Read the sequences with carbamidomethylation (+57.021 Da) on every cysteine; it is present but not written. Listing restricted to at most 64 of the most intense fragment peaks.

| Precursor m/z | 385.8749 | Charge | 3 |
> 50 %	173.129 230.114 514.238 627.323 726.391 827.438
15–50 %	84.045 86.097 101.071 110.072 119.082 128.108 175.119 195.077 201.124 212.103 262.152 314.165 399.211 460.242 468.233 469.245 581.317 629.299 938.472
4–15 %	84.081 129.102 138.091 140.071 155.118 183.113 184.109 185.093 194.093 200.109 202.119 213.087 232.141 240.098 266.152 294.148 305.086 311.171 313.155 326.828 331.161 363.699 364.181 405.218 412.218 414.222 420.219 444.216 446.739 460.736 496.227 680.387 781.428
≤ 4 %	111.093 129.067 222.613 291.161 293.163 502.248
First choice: VTQTVLS[Formyl]HSR (prob. 0.90)
Molecular formula: C48H82N16O17
Theoretical neutral mass: 1154.6044 Da
Error: -1.3 ppm
Explained intensity: 67%
Bond coverage: 8 of 9
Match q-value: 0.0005
Source protein: Biotin carboxylase (SMACR_09567, A0A8S8ZG96)
Position in protein: 959-968
Neutral mass: 1154.603 Da
Order taken from the database: V1-T2
Peak labels: 84.045 -> immonium Q-NH3, 86.097 -> immonium L/I, 101.071 -> immonium Q, 110.072 -> immonium H, 173.129 -> a2, 175.119 -> y1, 183.113 -> b2-H2O, 200.109 -> y3²⁺, 201.124 -> b2, 202.119 -> internal-TQ-CO, 212.103 -> internal-TQ-H2O, 230.114 -> internal-TQ, 262.152 -> y2, 311.171 -> b3-H2O, 314.165 -> y5²⁺, 331.161 -> internal-TQT, 363.699 -> y6²⁺, 399.211 -> y3, 405.218 -> y7-H2O²⁺, 412.218 -> b4-H2O, 414.222 -> y7²⁺, 469.245 -> y8-H2O²⁺, 496.227 -> y4-H2O, 514.238 -> y4, 627.323 -> y5, 726.391 -> y6, 827.438 -> y7, 938.472 -> y8-NH3

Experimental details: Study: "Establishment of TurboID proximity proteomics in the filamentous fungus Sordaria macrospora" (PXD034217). Sample origin: Sordaria macrospora. Experimental condition: material: mycelium; medium: Sordaria Westergaard's medium with 50 nM biotin and 40 mg/L arginine; time: 4 days growth; treatment: biotin boost 10 µM, 30 min; extract: biotin affinity purification (Strep-Tactin). The enzyme used for digestion was trypsin. Spectra were acquired on Q Exactive HF. Fragment m/z values are singly charged equivalents where a charge could be assigned, and as recorded otherwise.